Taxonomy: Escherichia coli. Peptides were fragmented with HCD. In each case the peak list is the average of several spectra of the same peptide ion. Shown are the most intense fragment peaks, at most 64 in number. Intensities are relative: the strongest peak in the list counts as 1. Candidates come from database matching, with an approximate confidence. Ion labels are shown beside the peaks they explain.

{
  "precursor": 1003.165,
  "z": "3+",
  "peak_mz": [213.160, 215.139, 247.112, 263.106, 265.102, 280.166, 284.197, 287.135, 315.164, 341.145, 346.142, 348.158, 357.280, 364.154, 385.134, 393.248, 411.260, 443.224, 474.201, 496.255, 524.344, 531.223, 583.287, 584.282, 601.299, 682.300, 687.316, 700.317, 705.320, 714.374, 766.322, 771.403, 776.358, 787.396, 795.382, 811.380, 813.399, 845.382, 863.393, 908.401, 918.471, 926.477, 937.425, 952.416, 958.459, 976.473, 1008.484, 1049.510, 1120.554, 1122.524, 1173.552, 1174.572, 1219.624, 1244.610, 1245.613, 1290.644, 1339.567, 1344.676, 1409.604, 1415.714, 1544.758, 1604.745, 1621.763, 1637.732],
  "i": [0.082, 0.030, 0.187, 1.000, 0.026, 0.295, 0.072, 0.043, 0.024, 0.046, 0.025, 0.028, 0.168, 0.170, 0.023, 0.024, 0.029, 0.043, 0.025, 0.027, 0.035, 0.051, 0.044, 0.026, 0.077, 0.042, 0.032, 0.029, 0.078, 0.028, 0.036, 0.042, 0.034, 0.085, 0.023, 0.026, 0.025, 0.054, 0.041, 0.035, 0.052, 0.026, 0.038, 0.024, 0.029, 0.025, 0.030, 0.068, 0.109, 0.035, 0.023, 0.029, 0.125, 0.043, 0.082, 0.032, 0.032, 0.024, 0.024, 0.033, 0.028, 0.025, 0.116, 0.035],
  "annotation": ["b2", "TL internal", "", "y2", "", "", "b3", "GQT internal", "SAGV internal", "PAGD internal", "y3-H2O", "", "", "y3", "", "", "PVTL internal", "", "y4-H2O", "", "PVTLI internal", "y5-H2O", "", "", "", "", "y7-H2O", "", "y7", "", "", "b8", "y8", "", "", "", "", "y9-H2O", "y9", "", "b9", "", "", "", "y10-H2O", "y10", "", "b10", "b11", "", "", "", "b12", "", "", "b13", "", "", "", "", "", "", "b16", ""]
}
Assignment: LVAPAGDFFMAVADDTPVTLISAGVGQTPM[Oxidation]
Reliability: 0.99
Mods: oxidation on M30 | Calculated monoisotopic mass: 3006.4718 Da | Intensity explained: 57% | Protein match: Flavohemoprotein (hmp, P24232) | Residues: 245-274